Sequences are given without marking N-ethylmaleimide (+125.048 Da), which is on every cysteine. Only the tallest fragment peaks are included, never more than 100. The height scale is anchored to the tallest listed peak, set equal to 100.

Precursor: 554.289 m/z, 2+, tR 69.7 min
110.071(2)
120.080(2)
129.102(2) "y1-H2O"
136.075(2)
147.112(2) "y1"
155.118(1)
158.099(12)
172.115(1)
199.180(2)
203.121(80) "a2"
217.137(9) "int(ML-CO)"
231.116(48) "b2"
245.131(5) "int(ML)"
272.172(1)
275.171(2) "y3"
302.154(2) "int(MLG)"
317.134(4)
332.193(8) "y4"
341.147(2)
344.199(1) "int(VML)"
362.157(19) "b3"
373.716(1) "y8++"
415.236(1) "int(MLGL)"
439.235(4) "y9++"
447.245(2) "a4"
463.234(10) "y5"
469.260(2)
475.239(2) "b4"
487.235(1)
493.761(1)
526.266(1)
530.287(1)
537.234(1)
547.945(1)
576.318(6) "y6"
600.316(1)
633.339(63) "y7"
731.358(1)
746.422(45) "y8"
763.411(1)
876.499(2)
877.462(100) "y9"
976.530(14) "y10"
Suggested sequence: MVMLGLMGGAK
Match confidence: almost certain
Chemical formula: C47H86N12O12S3 | Calculated monoisotopic mass: 1106.5650 Da | Bonds covered: 9 of 10 | Residues the ladder does not order: G9-A10

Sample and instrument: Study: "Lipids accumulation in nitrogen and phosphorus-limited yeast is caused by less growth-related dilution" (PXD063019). Species in the dataset: Yarrowia lipolytica and Rhodotorula toruloides. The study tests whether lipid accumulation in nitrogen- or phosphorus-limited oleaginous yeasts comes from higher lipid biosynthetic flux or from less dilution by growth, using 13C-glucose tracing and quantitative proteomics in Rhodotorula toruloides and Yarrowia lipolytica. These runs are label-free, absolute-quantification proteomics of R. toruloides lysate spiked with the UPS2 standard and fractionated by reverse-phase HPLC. Protease used: trypsin. Fragment ions were generated by HCD.